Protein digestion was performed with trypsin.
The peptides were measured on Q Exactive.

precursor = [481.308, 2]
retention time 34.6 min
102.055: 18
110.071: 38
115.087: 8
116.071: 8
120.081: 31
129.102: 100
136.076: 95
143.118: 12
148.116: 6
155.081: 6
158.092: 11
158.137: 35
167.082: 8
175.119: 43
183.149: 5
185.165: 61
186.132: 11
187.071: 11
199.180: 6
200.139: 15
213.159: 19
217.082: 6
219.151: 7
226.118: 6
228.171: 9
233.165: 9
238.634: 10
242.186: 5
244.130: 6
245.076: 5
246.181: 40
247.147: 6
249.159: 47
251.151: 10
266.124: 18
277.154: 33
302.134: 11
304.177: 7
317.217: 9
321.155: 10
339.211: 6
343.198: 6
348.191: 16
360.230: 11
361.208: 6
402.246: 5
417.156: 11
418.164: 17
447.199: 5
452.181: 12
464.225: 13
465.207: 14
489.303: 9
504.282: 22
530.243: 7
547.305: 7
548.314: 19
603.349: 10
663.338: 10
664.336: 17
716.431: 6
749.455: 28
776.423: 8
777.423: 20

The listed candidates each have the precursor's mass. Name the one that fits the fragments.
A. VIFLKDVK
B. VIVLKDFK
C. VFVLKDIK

VIFLKDVK, labeled A.

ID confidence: very high, 98%
Interpreted peaks: imm F 120.081, y(1)-H2O 129.102, a(2) 185.165, b(2) 213.159, y(2)-H2O 228.171, y(2) 246.181, y(3)-H2O 343.198, b(3) 360.230, y(3) 361.208, y(4) 489.303, FLKD internal 504.282, b(6) 716.431, y(6) 749.455